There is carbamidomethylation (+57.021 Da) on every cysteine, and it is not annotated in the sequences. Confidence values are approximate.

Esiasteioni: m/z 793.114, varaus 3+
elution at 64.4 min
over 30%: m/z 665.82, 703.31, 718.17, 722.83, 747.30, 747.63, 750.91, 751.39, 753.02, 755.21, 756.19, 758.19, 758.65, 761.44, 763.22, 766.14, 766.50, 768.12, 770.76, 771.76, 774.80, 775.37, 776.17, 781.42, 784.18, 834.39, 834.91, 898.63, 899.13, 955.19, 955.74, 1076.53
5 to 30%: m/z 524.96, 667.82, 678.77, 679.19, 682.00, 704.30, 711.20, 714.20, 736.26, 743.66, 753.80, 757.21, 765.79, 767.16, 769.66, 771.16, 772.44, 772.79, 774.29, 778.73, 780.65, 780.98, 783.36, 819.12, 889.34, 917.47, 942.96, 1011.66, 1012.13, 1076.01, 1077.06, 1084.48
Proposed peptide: ILEILQYVAAQSTPRPQPPQK (confidence 90%)
Modified residues: none
Chemical formula: C108H177N29O31
Calculated mass: 2376.3165 Da
Explained intensity: 20%
Bond coverage: 8 of 20
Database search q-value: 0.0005
Neutral mass: 2376.320 Da
Residues whose order the peaks leave open: A10-S12, T13-K21
Assignments: 524.96: y9++ | 665.82: b12++ | 667.82: y12++ | 703.31: y13++ | 753.02: y14++ | 834.39: y15++ | 898.63: y16++ | 955.19: y17++ or b17++ | 1011.66: y18++ | 1076.53: y19++

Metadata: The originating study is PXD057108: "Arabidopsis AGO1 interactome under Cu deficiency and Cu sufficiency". The specimen is from Arabidopsis thaliana. The sample was digested using trypsin. Instrument used: Orbitrap Fusion. Fragmentation used: CID. Expect fragment mass errors of up to 0.5 m/z.